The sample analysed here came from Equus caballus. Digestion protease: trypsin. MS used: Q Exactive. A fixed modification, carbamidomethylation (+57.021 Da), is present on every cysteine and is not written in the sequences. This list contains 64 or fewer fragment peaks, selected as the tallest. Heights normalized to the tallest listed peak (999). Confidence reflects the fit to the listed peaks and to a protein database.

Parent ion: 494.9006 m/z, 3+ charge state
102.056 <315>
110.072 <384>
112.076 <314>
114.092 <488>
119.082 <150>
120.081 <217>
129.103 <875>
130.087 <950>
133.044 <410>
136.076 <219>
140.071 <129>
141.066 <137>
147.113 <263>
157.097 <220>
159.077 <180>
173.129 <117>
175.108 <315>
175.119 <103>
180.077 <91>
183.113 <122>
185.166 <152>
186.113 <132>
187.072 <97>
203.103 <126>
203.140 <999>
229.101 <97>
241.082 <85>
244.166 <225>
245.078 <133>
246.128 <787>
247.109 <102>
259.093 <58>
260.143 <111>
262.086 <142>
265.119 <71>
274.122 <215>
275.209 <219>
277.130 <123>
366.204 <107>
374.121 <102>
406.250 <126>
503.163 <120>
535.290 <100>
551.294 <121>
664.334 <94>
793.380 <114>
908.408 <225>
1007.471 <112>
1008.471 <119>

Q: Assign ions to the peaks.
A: y(1) +K at 147.113; y(2) +K at 275.209; y(3) +M at 406.250; y(4) +E at 535.290; y(5) +E at 664.334; y(6) +E at 793.380; y(7) +D at 908.408; y(8) +V at 1007.471; b(2) +TT at 203.103; y(1)-H2O at 129.103; y(1)-NH3 at 130.087; a(2) at 175.108; int(DEE) at 374.121; int(DEEE) at 503.163; immonium E at 102.056; immonium C(cam) at 133.044; y(8) isotope at 1008.471

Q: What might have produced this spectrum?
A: TTCLVDEEEMKK
How sure: 99%

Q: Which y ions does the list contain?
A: y1, y2, y3, y4, y5, y6, y7 and y8.